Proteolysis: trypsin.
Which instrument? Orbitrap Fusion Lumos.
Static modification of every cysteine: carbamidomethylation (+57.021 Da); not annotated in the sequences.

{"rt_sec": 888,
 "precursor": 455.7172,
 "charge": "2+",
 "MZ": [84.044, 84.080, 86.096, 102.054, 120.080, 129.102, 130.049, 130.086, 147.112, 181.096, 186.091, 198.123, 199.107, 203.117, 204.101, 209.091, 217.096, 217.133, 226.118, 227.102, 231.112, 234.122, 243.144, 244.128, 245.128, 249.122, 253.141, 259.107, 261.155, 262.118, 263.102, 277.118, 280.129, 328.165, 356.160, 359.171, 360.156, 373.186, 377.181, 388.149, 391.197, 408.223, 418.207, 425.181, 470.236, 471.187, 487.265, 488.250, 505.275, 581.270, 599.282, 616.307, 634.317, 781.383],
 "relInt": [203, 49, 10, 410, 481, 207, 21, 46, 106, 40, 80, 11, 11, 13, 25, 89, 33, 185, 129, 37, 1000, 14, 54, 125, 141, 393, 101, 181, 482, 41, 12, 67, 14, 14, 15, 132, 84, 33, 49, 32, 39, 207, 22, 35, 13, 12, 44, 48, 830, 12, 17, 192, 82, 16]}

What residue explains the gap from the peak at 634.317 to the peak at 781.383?
Difference 147.066, in line with phenylalanine (F) (residue mass 147.068).

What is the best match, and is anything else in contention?
EFEPFNK
P(correct): 0.99

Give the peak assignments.
147.112: y1; 261.155: y2; 408.223: y3; 505.275: y4; 253.141: y4++; 634.317: y5; 781.383: y6; 391.197: y6++; 277.118: b2; 129.102: y1-H2O; 130.086: y1-NH3; 243.144: y2-H2O; 244.128: y2-NH3; 487.265: y4-H2O; 488.250: y4-NH3; 616.307: y5-H2O; 259.107: b2-H2O; 388.149: b3-H2O; 102.054: a1; 249.122: a2; 199.107: int EP-CO; 209.091: int EP-H2O; 217.133: int PF-CO; 227.102: int EP; 234.122: int FN-CO; 245.128: int PF; 262.118: int FN; 359.171: int PFN; 84.044: imm(E-H2O); 84.080: imm(K-NH3); 120.080: imm(F)

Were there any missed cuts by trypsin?
The peptide contains none.

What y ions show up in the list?
y1, y2, y3, y4, y5 and y6.

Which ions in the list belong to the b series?
b2.